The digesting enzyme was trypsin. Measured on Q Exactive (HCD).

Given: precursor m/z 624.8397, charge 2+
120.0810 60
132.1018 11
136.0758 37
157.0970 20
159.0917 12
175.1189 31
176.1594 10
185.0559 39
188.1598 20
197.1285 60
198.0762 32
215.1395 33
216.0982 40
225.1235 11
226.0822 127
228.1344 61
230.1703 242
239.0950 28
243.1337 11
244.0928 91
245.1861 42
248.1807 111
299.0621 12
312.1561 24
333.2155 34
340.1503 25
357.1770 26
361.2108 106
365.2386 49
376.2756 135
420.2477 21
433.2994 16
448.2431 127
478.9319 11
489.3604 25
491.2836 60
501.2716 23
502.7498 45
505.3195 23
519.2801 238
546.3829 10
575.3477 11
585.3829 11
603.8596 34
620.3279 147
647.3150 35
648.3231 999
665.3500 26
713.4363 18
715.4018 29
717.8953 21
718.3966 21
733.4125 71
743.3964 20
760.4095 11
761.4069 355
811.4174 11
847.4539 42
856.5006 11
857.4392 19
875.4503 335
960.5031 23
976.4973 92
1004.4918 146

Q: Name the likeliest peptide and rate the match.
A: (tmt)-MSAEINEII, probability 99%

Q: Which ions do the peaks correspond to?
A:
648.3231 → b4
761.4069 → b5
875.4503 → b6
230.1703 → cleaved tag
519.2801 → b3
620.3279 → a4
1004.4918 → b7
226.0822 → internal NE-H2O
448.2431 → b2
361.2108 → b1
976.4973 → a7
244.0928 → internal NE
733.4125 → a5
228.1344 → internal IN
491.2836 → a3
245.1861 → y2
847.4539 → a6
216.0982 → internal NE-CO
333.2155 → a1
215.1395 → internal EI-CO
357.1770 → internal EIN
501.2716 → b3-H2O
420.2477 → a2
743.3964 → b5-H2O
857.4392 → b6-H2O
132.1018 → y1
243.1337 → internal EI
225.1235 → internal EI-H2O

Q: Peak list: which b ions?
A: b1, b2, b3, b4, b5, b6 and b7.